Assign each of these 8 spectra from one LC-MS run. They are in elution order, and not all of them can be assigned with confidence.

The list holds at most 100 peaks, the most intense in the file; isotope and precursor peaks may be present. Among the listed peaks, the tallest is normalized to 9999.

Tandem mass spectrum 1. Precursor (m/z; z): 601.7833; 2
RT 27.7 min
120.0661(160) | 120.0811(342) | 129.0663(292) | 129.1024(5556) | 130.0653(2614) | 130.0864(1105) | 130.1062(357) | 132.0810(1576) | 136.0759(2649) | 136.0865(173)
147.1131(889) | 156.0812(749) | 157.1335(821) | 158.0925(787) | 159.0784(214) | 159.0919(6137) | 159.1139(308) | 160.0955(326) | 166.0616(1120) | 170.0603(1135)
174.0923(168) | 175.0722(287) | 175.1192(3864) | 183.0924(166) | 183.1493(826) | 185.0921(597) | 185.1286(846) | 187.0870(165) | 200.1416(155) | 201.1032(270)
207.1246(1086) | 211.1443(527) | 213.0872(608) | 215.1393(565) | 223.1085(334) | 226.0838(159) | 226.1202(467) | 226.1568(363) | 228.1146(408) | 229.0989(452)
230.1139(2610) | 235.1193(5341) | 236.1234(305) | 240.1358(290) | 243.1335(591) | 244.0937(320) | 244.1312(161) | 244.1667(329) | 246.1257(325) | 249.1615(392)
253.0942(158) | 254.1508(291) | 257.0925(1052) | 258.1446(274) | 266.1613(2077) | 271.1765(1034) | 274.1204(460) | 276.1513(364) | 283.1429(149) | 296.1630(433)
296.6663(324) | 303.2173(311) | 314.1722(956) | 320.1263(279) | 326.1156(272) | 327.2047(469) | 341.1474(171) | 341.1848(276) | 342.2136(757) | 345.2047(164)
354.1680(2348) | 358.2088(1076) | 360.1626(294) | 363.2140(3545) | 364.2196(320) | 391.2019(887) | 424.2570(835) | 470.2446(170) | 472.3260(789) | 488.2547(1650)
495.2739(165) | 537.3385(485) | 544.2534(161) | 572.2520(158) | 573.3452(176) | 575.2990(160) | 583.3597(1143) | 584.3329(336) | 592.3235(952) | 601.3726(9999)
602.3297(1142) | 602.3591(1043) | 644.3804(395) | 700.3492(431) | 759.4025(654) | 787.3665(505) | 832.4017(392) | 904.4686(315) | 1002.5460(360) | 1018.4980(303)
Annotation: 159.0919 immonium W; 136.0759 immonium Y; 230.1139 y2; 358.2088 y3; 592.3235 y5; 213.0872 y2-NH3; 274.1204 b2; 160.0955 immonium W M+1; 246.1257 a2; 341.1848 y3-NH3; 495.2739 y4; 575.2990 y5-NH3
Best match: WSSSYPHKPN, 0.60

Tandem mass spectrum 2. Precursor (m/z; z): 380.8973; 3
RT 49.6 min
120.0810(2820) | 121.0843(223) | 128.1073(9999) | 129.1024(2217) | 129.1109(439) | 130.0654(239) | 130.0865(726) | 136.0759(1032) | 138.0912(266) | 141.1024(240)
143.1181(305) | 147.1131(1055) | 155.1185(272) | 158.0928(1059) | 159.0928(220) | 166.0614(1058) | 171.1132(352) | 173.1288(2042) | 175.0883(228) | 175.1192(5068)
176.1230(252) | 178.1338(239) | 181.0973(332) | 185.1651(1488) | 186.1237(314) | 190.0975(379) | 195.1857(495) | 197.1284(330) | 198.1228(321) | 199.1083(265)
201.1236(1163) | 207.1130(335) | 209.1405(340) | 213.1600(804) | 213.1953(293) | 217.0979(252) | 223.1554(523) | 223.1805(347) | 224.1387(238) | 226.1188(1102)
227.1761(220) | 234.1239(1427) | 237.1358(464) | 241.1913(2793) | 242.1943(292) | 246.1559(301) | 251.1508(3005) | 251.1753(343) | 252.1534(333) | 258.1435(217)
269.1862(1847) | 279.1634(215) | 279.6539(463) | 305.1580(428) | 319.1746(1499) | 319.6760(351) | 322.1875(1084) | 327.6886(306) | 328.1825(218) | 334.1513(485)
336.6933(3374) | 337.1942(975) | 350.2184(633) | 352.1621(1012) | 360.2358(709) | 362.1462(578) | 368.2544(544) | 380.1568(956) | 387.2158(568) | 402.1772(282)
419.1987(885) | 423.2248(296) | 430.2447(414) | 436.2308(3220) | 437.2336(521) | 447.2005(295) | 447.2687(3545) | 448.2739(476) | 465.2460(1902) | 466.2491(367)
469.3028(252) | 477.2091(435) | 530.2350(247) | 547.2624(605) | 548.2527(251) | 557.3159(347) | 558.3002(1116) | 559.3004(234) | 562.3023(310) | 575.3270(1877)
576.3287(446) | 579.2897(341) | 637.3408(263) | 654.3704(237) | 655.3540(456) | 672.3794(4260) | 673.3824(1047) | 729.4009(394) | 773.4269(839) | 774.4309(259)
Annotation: 128.1073 a1; 175.1192 y1; 672.3794 y6; 447.2687 y4; 336.6933 y6++; 241.1913 a2; 173.1288 internal VT-CO; 575.3270 y5; 269.1862 b2; 185.1651 internal IV-CO; 201.1236 internal VT; 558.3002 y5-NH3; 226.1188 internal PQ; 158.0928 y1-NH3; 673.3824 y6 M+1; 337.1942 y6++ M+1; 773.4269 y7; 213.1600 internal IV; 360.2358 y3; 387.2158 y7++; 368.2544 b3; 448.2739 y4 M+1; 279.6539 y5-NH3++; 655.3540 y6-NH3; 576.3287 y5 M+1; 129.1109 a1 M+1; 430.2447 y4-NH3; 171.1132 internal TP-CO; 557.3159 y5-H2O; 251.1753 b2-H2O; 181.0973 internal TP-H2O; 198.1228 internal PQ-CO; 186.1237 internal GK; 327.6886 y6-H2O++; 242.1943 a2 M+1; 199.1083 internal TP; 774.4309 y7 M+1; 176.1230 y1 M+1; 469.3028 b4; 224.1387 y4++; 654.3704 y6-H2O; 559.3004 y5-NH3 M+1; 328.1825 y6-NH3++; 279.1634 y5-H2O++
Best match: [Acetyl]-IIVTPQSGKR, 0.85
Bonds covered: 7 of 9

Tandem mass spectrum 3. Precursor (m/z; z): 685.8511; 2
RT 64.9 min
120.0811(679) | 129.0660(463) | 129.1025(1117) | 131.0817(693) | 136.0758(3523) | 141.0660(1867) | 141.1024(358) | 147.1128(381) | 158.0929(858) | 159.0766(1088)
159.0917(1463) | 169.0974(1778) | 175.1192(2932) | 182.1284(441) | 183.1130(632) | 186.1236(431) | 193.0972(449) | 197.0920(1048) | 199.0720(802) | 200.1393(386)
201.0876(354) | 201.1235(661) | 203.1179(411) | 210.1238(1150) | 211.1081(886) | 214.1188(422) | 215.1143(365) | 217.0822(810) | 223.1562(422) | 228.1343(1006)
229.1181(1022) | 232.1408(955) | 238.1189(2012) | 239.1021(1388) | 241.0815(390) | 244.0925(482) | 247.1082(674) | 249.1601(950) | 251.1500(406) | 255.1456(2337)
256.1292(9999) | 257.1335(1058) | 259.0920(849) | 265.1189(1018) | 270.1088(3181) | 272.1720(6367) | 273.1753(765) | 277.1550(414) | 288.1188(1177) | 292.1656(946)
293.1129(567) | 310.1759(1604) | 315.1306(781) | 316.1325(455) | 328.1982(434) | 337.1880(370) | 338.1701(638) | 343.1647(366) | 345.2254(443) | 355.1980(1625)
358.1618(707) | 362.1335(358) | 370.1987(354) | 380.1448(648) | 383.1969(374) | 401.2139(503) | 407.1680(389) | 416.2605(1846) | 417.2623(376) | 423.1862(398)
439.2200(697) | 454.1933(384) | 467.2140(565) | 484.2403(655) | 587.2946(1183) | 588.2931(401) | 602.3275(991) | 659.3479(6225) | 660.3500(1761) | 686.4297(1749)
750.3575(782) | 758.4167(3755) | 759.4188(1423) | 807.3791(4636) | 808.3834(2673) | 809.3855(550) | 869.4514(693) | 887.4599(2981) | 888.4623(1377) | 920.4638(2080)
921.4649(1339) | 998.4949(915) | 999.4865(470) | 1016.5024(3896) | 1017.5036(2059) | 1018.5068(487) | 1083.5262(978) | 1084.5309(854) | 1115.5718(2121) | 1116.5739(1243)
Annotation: 256.1292 b2; 659.3479 y7; 1016.5024 y10; 758.4167 y8; 887.4599 y9; 175.1192 y1; 1115.5718 y11; 1017.5036 y10 M+1; 238.1189 b2-H2O; 416.2605 y4; 660.3500 y7 M+1; 355.1980 b3; 759.4188 y8 M+1; 239.1021 b2-NH3; 888.4623 y9 M+1; 1116.5739 y11 M+1; 257.1335 b2 M+1; 229.1181 internal VE; 228.1343 a2; 602.3275 y6; 232.1408 y2; 998.4949 y10-H2O; 211.1081 internal VE-H2O; 158.0929 y1-NH3; 259.0920 internal EE; 315.1306 internal GGEA; 358.1618 internal VEE; 869.4514 y9-H2O; 201.1235 internal VE-CO; 484.2403 b4; 338.1701 b3-NH3; 467.2140 b4-NH3; 1018.5068 y10 M+2; 244.0925 internal GGE; 345.2254 y3; 328.1982 y3-NH3; 186.1236 internal NV-CO; 214.1188 internal NV; 241.0815 internal EE-H2O; 417.2623 y4 M+1; 337.1880 b3-H2O; 343.1647 internal NVE; 215.1143 y2-NH3; 201.0876 internal EA
Best match: [Acetyl]-VNVEEVGGEALGR, 0.70

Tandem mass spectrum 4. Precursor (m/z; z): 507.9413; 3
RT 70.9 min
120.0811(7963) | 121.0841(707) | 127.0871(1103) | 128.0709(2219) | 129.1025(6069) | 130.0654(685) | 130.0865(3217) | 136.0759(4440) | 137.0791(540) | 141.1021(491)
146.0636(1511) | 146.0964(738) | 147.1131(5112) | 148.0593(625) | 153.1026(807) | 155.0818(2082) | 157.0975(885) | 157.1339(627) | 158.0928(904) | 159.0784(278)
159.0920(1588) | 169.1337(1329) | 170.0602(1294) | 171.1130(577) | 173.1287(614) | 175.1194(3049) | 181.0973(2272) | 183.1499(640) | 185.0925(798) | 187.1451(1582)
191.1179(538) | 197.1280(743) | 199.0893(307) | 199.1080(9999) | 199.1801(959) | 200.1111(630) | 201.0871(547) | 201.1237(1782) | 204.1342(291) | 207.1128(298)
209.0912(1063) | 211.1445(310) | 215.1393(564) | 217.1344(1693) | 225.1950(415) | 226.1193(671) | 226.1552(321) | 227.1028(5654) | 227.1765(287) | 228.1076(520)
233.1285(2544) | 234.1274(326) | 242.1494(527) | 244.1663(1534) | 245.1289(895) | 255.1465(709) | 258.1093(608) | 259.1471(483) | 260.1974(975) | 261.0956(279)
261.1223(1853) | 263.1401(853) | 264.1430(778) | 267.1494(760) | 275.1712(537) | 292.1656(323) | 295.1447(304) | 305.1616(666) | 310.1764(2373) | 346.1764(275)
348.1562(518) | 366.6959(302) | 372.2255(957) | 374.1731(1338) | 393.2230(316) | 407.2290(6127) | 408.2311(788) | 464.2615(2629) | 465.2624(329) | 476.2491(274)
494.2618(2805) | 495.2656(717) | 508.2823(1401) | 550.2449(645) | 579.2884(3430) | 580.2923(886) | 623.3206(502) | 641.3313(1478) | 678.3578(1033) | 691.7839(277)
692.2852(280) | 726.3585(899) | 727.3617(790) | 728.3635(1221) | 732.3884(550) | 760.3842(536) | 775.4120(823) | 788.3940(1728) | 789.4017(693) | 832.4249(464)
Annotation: 120.0811 immonium F; 579.2884 y5; 175.1194 y1; 464.2615 y4; 159.0920 immonium W; 678.3578 y6; 158.0928 b2++; 580.2923 y5 M+1; 775.4120 y7; 121.0841 immonium F M+1; 305.1616 y2-NH3; 832.4249 y8; 465.2624 y4 M+1; 393.2230 y3
Best match: WKNFIGPVDAAFR via the M+1 peak, 0.90
Bonds covered: 8 of 12

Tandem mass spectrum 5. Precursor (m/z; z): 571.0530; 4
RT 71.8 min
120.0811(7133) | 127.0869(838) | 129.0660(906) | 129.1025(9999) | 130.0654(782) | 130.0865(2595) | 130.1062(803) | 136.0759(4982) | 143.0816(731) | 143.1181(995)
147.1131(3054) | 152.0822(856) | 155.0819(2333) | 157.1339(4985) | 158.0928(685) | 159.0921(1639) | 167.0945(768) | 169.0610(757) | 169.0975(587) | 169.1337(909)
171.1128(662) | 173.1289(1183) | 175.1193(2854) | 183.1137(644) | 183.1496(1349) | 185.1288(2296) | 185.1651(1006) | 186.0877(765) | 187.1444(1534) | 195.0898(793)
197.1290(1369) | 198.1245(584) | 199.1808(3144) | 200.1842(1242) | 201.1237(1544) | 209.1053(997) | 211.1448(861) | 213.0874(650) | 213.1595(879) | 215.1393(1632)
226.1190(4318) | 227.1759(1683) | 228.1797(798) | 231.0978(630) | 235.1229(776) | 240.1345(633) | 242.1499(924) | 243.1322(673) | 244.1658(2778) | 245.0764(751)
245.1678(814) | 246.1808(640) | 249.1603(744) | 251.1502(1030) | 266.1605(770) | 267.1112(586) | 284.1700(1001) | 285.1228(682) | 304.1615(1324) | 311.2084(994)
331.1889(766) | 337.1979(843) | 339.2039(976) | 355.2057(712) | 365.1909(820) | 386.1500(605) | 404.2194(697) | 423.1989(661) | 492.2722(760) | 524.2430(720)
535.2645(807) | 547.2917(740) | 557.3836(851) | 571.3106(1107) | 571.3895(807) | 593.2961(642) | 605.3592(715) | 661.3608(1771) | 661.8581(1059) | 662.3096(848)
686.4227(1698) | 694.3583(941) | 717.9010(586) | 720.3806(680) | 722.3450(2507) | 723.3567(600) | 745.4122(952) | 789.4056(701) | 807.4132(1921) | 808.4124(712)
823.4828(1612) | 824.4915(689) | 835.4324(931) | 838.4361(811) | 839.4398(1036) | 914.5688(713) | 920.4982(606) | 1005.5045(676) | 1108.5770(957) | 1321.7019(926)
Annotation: no ion series assigned
Best match: no peptide assigned

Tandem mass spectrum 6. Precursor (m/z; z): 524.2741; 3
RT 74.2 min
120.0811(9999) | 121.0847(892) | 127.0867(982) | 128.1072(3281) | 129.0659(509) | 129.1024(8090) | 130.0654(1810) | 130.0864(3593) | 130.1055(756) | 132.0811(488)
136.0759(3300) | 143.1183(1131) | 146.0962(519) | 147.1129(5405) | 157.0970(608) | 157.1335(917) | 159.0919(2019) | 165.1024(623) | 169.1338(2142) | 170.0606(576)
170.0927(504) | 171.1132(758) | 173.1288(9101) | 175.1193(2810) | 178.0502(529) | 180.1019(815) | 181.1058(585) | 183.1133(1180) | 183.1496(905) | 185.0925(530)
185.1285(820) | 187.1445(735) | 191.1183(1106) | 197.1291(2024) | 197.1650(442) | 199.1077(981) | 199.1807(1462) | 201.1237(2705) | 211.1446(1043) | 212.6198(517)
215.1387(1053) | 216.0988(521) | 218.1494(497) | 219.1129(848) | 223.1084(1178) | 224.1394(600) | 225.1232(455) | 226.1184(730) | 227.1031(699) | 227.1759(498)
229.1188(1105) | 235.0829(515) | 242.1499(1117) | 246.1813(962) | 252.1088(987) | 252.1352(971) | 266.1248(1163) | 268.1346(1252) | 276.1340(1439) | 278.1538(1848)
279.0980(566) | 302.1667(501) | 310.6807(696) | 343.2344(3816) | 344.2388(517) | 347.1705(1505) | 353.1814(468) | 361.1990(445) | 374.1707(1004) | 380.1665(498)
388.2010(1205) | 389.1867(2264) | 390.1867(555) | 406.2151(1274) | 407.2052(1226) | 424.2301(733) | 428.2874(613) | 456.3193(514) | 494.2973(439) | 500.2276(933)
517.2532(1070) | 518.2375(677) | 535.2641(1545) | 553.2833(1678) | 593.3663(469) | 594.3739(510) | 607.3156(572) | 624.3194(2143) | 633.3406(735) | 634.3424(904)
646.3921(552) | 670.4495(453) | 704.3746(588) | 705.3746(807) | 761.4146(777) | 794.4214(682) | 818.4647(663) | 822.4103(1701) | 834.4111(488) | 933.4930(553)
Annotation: 120.0811 immonium F; 129.1024 y1-H2O; 147.1129 y1; 130.0864 y1-NH3; 128.1072 a1; 624.3194 y5; 278.1538 y2; 553.2833 y4; 535.2641 b4; 347.1705 internal AFQ; 406.2151 y3; 268.1346 b4++; 407.2052 b3; 388.2010 y3-H2O; 242.1499 a2; 517.2532 b4-H2O; 252.1352 b2-H2O; 121.0847 immonium F M+1; 130.1055 y1-H2O M+1; 794.4214 y7; 518.2375 b4-NH3; 380.1665 internal NHQ; 834.4111 b7
Best match: [Acetyl]-LNHQLEGLAFQMK, 0.90
Bonds covered: 9 of 12

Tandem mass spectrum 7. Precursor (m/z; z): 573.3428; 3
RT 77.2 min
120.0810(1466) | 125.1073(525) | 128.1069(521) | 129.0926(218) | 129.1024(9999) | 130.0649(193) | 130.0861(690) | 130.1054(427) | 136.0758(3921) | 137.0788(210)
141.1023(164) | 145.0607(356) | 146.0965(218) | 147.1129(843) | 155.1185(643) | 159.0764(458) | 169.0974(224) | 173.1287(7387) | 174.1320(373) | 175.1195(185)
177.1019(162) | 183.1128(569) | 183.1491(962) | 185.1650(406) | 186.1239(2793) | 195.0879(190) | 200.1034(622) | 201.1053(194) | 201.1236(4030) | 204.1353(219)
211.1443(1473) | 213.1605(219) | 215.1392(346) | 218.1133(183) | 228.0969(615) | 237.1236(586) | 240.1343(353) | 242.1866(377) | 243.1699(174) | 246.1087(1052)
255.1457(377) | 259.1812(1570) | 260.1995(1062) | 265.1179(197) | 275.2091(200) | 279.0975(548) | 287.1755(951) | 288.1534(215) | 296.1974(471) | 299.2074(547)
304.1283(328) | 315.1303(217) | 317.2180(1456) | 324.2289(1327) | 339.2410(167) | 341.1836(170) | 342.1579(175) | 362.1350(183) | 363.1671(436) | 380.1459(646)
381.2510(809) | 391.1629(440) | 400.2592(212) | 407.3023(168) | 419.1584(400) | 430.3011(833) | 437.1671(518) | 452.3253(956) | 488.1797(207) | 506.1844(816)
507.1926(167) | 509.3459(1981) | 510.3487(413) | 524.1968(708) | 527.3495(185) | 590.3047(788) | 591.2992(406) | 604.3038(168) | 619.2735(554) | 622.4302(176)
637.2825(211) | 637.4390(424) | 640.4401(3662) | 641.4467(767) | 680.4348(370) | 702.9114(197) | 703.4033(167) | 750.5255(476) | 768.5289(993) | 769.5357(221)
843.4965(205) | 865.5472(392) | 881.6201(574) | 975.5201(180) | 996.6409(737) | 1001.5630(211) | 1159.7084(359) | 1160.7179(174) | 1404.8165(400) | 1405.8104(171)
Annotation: 173.1287 a2; 201.1236 b2; 136.0758 immonium Y; 640.4401 y6; 509.3459 internal PLLGK; 317.2180 y3; 324.2289 internal PLL; 260.1995 y2; 246.1087 internal SGT; 768.5289 y7; 452.3253 internal LKPL; 430.3011 y4; 381.2510 internal PLLG; 641.4467 y6 M+1; 996.6409 y9; 380.1459 internal TYD; 228.0969 internal SGT-H2O; 881.6201 y8; 183.1128 b2-H2O; 299.2074 y3-H2O; 437.1671 internal GTYD; 296.1974 b3-H2O; 510.3487 internal PLLGK M+1; 1404.8165 y13; 242.1866 y2-H2O; 174.1320 a2 M+1; 1159.7084 y10; 769.5357 y7 M+1; 288.1534 internal SIS; 137.0788 immonium Y M+1; 702.9114 y13++; 362.1350 internal TYD-H2O; 243.1699 y2-NH3; 1160.7179 y10 M+1; 1405.8104 y13 M+1; 339.2410 internal LKP
Best match: LSISGTYDLKPLLGKL, 0.99
Bonds covered: 10 of 15

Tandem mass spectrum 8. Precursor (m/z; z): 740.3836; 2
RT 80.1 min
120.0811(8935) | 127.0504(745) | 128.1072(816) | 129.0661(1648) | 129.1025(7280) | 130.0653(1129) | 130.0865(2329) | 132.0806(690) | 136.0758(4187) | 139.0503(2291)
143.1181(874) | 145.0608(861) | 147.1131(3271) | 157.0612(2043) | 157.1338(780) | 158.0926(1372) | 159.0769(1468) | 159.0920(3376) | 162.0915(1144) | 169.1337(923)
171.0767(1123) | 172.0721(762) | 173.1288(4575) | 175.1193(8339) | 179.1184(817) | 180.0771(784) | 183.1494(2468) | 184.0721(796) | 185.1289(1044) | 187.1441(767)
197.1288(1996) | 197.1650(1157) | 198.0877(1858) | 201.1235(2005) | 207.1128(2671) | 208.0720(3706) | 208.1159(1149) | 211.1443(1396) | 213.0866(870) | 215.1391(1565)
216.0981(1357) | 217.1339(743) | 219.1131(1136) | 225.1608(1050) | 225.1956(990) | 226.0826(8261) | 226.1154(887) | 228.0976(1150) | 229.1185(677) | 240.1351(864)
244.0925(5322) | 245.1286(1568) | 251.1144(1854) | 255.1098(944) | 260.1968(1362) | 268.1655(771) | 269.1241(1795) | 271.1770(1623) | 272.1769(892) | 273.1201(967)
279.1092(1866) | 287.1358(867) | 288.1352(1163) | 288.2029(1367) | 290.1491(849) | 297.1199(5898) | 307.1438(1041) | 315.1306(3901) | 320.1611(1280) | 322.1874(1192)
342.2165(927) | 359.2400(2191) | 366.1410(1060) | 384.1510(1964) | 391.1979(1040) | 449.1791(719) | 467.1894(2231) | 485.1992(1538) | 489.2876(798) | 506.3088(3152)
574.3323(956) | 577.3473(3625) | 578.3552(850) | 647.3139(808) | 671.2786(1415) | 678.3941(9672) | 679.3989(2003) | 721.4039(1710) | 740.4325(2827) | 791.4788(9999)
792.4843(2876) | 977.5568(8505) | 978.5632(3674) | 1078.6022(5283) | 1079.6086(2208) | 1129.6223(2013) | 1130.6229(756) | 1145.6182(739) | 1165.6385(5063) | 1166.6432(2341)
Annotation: 791.4788 y7; 678.3941 y6; 120.0811 immonium F; 977.5568 y8; 175.1193 y1; 226.0826 b3-H2O; 297.1199 b4-H2O; 244.0925 b3; 1078.6022 y9; 1165.6385 y10; 315.1306 b4; 978.5632 y8 M+1; 577.3473 y5; 159.0920 immonium W; 506.3088 y4; 792.4843 y7 M+1; 1166.6432 y10 M+1; 139.0503 b2-H2O; 1079.6086 y9 M+1; 359.2400 y3; 157.0612 b2; 679.3989 y6 M+1; 197.1288 internal LT-H2O; 384.1510 b5-H2O; 129.0661 a2; 271.1770 y2-NH3; 215.1391 internal LT; 485.1992 b6-H2O; 159.0769 internal SA; 671.2786 b7-H2O; 158.0926 y1-NH3; 288.2029 y2; 216.0981 a3; 320.1611 internal TAF; 288.1352 internal TW; 219.1131 internal AF; 185.1289 internal AL; 391.1979 internal TAFA; 342.2165 y3-NH3; 287.1358 a4; 145.0608 internal GS; 578.3552 y5 M+1; 290.1491 internal AFA; 489.2876 y8++; 157.1338 internal AL-CO; 187.1441 internal LT-CO; 127.0504 internal GS-H2O
Best match: [Acetyl]-GGSASTWLTAFALR, 0.90
Bonds covered: 12 of 13

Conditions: Enzyme used for proteolysis: trypsin. Tandem mass spectra were obtained on Q Exactive by means of HCD fragmentation.